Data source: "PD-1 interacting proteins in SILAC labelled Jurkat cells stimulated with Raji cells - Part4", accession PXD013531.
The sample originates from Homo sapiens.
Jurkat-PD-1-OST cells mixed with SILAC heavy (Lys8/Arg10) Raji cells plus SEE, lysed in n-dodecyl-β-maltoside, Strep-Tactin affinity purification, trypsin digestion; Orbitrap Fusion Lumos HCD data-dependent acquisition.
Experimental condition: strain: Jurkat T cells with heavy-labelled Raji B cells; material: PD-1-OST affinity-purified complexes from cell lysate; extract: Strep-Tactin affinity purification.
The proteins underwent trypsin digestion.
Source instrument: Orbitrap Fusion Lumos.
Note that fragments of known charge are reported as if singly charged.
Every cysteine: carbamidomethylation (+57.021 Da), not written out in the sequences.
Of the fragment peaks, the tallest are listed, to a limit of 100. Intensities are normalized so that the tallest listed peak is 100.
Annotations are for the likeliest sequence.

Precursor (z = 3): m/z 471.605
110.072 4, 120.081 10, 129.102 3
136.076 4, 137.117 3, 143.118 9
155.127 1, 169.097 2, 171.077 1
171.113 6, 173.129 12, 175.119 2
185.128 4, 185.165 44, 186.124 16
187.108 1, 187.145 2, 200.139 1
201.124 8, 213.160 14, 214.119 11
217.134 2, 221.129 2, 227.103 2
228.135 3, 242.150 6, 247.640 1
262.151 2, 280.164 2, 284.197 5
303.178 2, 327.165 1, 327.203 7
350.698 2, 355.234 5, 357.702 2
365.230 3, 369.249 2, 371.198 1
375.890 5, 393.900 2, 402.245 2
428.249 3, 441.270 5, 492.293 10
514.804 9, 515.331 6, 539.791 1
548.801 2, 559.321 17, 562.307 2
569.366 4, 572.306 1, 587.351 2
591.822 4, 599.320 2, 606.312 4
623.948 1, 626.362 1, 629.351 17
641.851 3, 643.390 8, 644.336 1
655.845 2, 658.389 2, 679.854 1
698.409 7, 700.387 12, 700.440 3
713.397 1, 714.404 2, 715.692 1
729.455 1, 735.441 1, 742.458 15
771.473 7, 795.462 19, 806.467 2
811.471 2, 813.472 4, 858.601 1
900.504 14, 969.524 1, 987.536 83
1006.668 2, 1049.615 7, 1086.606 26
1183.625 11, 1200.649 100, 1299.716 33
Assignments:
185.128 y1
242.150 y2
355.234 y3
492.293 y4
629.351 y5
700.387 y6
350.698 y6++
813.472 y7
900.504 y8
987.536 y9
1086.606 y10
1200.649 y11
1299.716 y12
213.160 b2
327.203 b3
969.524 y9-H2O
1183.625 y11-NH3
591.822 y11-H2O++
641.851 y12-NH3++
185.165 a2
143.118 LG-CO internal
169.097 VS-H2O internal
171.113 LG internal
173.129 SL-CO internal
186.124 VN-CO internal
187.108 VS internal
201.124 SL internal
214.119 VN internal
110.072 imm H
Candidate sequences:
1) IVNVSSLAHHLGR[Label:13C(6)15N(4)] 0.99
Theoretical neutral mass: 1411.7923 Da
Intensity explained: 69%
Protein match: Retinol dehydrogenase 11 (RDH11, Q8TC12)
Precursor neutral mass: 1411.793 Da
Order not shown by the fragments: none